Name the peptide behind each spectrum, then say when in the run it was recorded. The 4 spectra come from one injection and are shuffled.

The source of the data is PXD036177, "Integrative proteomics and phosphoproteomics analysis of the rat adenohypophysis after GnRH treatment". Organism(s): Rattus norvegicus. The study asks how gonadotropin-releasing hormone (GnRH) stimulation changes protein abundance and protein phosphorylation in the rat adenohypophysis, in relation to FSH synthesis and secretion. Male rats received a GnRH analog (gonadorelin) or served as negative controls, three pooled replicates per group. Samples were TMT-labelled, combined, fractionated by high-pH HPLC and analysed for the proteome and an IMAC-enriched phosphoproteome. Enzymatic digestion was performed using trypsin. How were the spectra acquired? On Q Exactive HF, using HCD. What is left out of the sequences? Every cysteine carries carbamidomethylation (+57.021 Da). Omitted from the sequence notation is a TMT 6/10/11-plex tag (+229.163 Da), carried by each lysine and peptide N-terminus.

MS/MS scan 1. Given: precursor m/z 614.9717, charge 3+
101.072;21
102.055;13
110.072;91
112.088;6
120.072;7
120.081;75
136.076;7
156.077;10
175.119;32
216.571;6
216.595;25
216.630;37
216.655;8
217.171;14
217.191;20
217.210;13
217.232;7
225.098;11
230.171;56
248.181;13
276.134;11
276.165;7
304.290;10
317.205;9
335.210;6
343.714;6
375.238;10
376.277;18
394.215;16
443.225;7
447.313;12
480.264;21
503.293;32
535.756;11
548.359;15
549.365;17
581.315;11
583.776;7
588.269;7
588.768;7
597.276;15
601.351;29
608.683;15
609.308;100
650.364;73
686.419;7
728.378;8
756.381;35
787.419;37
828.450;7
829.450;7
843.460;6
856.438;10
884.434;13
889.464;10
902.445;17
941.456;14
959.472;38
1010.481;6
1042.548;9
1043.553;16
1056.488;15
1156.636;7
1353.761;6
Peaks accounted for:
175.119,y1
276.165,y2
375.238,y3
503.293,y4
650.364,y5
787.419,y6
394.215,y6^2
902.445,y7
959.472,y8
317.205,b1
480.264,b2
609.308,b3
756.381,b4
884.434,b5
941.456,b6
1056.488,b7
597.276,b8^2
535.756,y9-NH3^2
588.269,b8-H2O^2
588.768,b8-NH3^2
581.315,a3
728.378,a4
856.438,a5
276.134,internal FQ
101.072,imm Q
102.055,imm E
110.072,imm H
112.088,imm R-NH3
120.081,imm F
136.076,imm Y
230.171,tag ion
Rank 1: SYEFQGN(+0.98)HFQVTR [99%]
Recorded at 30.8 min

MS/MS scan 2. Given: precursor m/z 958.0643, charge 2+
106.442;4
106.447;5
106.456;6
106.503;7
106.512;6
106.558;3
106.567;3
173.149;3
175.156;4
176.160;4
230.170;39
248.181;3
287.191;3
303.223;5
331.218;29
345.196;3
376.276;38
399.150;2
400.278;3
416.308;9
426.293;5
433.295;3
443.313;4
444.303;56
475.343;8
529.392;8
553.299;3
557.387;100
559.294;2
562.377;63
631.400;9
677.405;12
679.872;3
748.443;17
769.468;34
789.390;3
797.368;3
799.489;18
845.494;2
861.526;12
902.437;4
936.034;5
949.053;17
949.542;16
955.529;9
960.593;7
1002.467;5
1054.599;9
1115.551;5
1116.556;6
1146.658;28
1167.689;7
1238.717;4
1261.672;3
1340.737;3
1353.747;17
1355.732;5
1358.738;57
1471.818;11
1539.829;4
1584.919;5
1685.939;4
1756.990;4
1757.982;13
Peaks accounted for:
376.276,y1
475.343,y2
562.377,y3
677.405,y4
748.443,y5
861.526,y6
960.593,y7
1146.658,y9
1358.738,y11
679.872,y11^2
1471.818,y12
1584.919,y13
331.218,b1
444.303,b2
557.387,b3
769.468,b5
955.529,b7
1054.599,b8
1167.689,b9
1238.717,b10
1353.747,b11
1340.737,y11-H2O
426.293,b2-H2O
303.223,a1
416.308,a2
529.392,a3
949.053,precursor-H2O^2
949.542,precursor-NH3^2
399.150,internal PDGE
230.170,tag ion
Rank 1: TILPDGEVIADSVK [99%]
Recorded at 47.0 min

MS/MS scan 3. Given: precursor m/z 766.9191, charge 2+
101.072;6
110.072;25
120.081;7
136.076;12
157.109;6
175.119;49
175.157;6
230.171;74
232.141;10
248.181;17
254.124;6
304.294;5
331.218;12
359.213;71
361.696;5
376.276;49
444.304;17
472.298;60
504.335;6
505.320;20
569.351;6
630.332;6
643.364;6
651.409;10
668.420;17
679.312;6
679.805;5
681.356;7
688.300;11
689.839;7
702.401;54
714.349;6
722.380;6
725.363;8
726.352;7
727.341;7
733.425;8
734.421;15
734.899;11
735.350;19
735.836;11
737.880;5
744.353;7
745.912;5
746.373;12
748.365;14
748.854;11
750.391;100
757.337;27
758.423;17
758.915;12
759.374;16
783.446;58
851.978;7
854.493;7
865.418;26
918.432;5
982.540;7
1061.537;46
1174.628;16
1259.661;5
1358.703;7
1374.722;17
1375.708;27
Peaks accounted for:
175.119,y1
750.391,y6
865.418,y7
1061.537,y9
1174.628,y10
359.213,b1
472.298,b2
569.351,b3
668.420,b4
783.446,b5
982.540,b7
157.109,y1-H2O
331.218,a1
444.304,a2
101.072,imm Q
136.076,imm Y
230.171,tag ion
Rank 1: ELPVN(+0.98)AQNYVR [99%]
Recorded at 35.9 min

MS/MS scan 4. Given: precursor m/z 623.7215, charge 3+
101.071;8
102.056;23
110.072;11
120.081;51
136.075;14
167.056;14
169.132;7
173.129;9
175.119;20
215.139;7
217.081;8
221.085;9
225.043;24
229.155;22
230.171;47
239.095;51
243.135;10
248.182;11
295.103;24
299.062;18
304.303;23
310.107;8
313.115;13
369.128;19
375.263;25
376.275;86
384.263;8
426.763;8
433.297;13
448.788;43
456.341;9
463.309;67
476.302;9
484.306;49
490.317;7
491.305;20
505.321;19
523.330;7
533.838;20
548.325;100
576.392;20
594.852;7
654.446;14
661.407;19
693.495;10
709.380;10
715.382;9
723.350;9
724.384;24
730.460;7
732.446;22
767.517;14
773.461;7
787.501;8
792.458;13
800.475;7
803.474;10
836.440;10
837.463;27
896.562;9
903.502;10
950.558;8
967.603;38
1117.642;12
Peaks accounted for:
376.275,y1
491.305,y2
548.325,y3
661.407,y4
732.446,y5
803.474,y6
456.341,b2
654.446,b4
767.517,b5
896.562,b6
967.603,b7
102.056,imm E
230.171,tag ion
Rank 1: ILPTLEAVAALGN(+0.98)K [98%]
Recorded at 55.8 min